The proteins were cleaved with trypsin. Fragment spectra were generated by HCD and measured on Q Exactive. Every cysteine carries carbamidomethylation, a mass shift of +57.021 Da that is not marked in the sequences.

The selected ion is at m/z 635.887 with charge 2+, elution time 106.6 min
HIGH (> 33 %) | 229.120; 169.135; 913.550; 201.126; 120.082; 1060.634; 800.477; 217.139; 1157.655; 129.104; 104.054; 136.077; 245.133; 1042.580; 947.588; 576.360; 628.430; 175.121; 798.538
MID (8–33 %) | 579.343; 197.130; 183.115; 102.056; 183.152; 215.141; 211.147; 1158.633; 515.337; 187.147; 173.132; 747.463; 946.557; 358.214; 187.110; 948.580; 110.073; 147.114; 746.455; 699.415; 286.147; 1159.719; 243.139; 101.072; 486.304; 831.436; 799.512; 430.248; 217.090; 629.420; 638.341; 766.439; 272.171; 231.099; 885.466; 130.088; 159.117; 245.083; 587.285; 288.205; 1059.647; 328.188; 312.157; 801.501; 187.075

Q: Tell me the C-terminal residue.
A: Residue: arginine (R).

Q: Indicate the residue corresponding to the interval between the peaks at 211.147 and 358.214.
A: The interval measures 147.067 and matches phenylalanine (F), residue mass 147.068.

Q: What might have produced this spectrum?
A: LPFLTNVTLPR, 99%

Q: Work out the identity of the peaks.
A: 120.082 is imm F | 175.121 is y(1) | 183.152 is a(2) | 211.147 is b(2) | 272.171 is y(2) | 358.214 is b(3) | 486.304 is y(4) | 579.343 is y(10)^2+ | 699.415 is y(6) | 800.477 is y(7) | 913.550 is y(8) | 1060.634 is y(9) | 1157.655 is y(10)

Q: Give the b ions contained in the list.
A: b2 and b3.

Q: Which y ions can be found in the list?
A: y1, y2, y4, y6, y7, y8, y9 and y10.

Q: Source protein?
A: Acyl-CoA:lysophosphatidylglycerol acyltransferase 1 (LPGAT1, Q92604), residues 204 to 214.

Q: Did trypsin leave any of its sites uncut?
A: Zero missed sites.